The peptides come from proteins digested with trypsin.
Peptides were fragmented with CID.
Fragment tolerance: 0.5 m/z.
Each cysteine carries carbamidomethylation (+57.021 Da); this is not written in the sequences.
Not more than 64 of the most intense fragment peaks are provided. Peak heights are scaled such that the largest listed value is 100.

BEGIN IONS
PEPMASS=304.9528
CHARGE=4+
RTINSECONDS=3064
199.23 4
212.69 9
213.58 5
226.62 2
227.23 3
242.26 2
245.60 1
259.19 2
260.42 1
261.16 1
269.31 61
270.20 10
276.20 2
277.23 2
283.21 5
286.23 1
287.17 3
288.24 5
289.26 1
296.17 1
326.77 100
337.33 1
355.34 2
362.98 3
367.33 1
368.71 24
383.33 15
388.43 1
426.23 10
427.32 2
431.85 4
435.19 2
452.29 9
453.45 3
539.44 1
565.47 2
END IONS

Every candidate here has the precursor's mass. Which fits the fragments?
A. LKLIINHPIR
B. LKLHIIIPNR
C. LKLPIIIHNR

LKLPIIIHNR, listed as C. The matched b and y ions number 6 for A, 7 for B and 16 for C.

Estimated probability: 99%
Peak identities:
* 426.23 = y3+ +HNR
* 326.77 = y5++ +II
* 383.33 = y6++ +I
* 431.85 = y7++ +P
* 368.71 = y9+++ +KL
* 355.34 = b3+ +LKL
* 452.29 = b4+ +P
* 565.47 = b5+ +I
* 283.21 = b5++
* 427.32 = y3+ isotope
* 453.45 = b4+ isotope